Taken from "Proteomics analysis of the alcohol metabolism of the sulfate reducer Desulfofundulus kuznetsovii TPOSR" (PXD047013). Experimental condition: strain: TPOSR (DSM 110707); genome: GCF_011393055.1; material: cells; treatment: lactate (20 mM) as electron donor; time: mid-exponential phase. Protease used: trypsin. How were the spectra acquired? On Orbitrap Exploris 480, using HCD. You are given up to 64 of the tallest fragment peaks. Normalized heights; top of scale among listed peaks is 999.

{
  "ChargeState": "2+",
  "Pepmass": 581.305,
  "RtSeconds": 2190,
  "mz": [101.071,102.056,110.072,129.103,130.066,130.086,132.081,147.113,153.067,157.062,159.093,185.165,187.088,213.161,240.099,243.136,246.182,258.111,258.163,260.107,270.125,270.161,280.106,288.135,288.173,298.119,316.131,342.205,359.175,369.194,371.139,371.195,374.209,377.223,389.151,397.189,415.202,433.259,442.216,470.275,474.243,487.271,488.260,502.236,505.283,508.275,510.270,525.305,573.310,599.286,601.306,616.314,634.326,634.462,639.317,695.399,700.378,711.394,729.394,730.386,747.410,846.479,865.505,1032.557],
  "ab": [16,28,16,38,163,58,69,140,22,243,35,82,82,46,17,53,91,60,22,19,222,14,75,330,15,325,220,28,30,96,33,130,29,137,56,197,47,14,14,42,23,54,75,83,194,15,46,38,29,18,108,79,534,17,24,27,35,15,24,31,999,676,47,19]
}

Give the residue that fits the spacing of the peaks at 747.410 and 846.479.
The gap amounts to 99.069; the matching residue is valine (V) at residue mass 99.068.

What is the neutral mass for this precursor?
By the relation M = (m/z − 1.00728) × 2, M is 1160.595 Da.

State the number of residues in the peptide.
Number of residues: 9.

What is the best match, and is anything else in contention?
EWVLEQMVK 0.99

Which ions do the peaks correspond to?
101.071 Imm-Q, 102.056 a1, 129.103 y1-H2O, 130.086 y1-NH3, 147.113 y1, 159.093 Imm-W, 185.165 internal VL-CO, 213.161 internal VL, 240.099 internal EQ-H2O, 243.136 internal LE, 246.182 y2, 258.111 internal EQ, 260.107 internal QM, 288.135 a2, 298.119 b2-H2O, 316.131 b2, 342.205 internal VLE, 359.175 internal QMV, 371.139 internal EQM-H2O, 371.195 internal LEQ, 374.209 y6++, 377.223 y3, 389.151 internal EQM, 397.189 b3-H2O, 415.202 b3, 487.271 y4-H2O, 488.260 y4-NH3, 502.236 internal LEQM, 505.283 y4, 508.275 y8-NH3++, 510.270 b4-H2O, 616.314 y5-H2O, 634.326 y5, 639.317 b5-H2O, 729.394 y6-H2O, 730.386 y6-NH3, 747.410 y6, 846.479 y7, 1032.557 y8